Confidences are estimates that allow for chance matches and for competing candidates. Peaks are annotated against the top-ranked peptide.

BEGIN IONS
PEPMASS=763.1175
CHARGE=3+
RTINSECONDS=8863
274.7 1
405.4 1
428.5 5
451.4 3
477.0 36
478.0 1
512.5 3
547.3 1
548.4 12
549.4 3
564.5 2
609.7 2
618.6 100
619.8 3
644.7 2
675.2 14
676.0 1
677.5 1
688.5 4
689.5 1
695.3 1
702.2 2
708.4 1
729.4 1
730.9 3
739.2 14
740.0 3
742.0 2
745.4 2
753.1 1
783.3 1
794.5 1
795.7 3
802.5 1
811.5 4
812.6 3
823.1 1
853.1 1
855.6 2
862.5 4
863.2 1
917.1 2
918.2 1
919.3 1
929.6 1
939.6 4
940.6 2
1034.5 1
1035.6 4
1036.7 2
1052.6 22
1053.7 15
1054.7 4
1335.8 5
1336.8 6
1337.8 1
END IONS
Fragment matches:
428.5 → y5++
451.4 → y1
477.0 → y6++
512.5 → y7++
548.4 → y2
549.4 → y2 iso1
618.6 → y9++
675.2 → y10++
739.2 → y11++
795.7 → y12++
811.5 → b7
855.6 → y5
939.6 → b8
940.6 → b8 iso1
1035.6 → b9-NH3
1036.7 → b9-NH3 iso1
1052.6 → b9
1053.7 → b9 iso1
1335.8 → b12
First choice: LLDLENIQIPDAPPPIPK[TMTpro]
Est. probability: 0.99
Modifications: a TMTpro tag on K18
Molecular formula: C100[13C]7H176N22[15N]2O30
Calculated monoisotopic mass: 2286.3160 Da
Error: +6.4 ppm
Explained intensity: 78%
Protein match: Engulfment and cell motility protein 1 (ELMO1, Q92556)
Protein positions: 698-715
Species: Homo sapiens
Measured neutral mass: 2286.331 Da
Order not shown by the fragments: L1-N6, P10-D11, P14-I16

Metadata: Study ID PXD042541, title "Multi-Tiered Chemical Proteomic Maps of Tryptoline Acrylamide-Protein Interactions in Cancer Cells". Species: Homo sapiens. Conditions of this sample: strain: Ramos; material: cells. Proteolysis: trypsin. Precursor fragmentation: CID. MS2 resolution: low (0.5 m/z tolerance).